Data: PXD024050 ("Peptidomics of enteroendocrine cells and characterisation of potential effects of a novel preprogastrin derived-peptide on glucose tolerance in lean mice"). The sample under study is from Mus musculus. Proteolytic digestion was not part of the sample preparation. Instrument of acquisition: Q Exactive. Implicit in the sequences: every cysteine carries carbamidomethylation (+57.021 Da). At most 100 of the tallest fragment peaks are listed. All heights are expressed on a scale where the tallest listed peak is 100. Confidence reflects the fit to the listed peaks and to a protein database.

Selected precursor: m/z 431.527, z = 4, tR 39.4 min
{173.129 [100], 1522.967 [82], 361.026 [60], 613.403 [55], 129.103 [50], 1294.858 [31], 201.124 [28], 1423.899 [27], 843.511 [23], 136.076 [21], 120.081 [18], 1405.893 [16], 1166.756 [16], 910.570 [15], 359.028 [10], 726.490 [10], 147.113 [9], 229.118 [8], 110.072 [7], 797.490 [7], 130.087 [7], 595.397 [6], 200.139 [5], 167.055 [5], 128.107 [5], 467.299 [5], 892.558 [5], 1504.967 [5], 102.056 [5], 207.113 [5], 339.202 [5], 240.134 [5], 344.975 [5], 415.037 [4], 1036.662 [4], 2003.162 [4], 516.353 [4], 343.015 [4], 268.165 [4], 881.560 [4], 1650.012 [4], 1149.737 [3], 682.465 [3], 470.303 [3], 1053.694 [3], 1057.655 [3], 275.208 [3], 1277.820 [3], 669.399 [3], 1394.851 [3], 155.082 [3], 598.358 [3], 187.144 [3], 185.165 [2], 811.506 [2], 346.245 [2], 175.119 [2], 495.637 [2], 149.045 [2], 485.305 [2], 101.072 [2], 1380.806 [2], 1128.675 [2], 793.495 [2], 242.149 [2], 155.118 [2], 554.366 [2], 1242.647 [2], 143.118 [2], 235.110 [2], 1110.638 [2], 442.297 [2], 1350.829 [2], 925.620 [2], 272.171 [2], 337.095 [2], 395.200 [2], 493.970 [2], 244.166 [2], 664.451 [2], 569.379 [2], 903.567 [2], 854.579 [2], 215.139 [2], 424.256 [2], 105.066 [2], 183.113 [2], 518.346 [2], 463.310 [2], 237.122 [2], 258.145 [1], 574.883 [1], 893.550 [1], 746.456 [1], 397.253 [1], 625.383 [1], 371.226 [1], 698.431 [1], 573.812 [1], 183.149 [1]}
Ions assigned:
147.113,y1 +K
275.208,y2 +K
346.245,y3 +A
516.353,y5 +GI
613.403,y6 +P
726.490,y7 +L
854.579,y8 +K
925.620,y9 +A
463.310,y9^2
1166.756,y11 +IQ
1294.858,y12 +K
1423.899,y13 +E
1522.967,y14 +V
201.124,b2 +SI
129.103,y1-H2O
130.087,y1-NH3
1149.737,y11-NH3
1277.820,y12-NH3
1405.893,y13-H2O
1504.967,y14-H2O
183.113,b2-H2O
173.129,a2
155.082,internal PG
200.139,internal AK
229.118,internal VE
240.134,internal EK-H2O
242.149,internal IQ
258.145,internal EK
268.165,internal LPG
339.202,internal PGIA
371.226,internal EKI
467.299,internal PGIAK
101.072,Q immonium
102.056,E immonium
First choice: SIVEKIQAKLPGIAKK
Conf.: very strong, 99%
Calculated monoisotopic mass: 1722.0767 Da; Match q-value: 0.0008; Species: Mus musculus; Observed mass: 1722.079 Da; Order not shown by the fragments: S1-I2, I6-Q7, G12-I13